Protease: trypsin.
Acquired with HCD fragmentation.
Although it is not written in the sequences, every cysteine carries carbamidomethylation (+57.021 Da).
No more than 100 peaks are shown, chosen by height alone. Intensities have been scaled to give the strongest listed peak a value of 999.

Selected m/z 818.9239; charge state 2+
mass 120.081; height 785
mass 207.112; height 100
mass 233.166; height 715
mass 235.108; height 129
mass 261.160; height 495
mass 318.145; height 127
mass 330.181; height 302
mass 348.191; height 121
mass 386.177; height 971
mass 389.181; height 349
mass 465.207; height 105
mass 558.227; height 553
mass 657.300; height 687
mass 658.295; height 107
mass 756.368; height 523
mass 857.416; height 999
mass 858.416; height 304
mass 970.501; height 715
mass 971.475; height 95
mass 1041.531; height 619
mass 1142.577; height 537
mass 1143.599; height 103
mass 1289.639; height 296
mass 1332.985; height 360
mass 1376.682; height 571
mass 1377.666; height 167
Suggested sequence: IFSFTALTVVGDGN(-nh3)GR - favoured, 70%; else none of these - outside chance, 30%
Identified fragments:
mz,ion
857.42,y9
386.18,y4
120.08,F immonium
233.17,a2
970.50,y10
657.30,y7
1041.53,y11
1376.68,y14
558.23,y6
1142.58,y12
756.37,y8
261.16,b2
858.42,y9 isotope
330.18,b3-H2O
1289.64,y13
235.11,int(FS)
348.19,b3
207.11,int(FS-CO)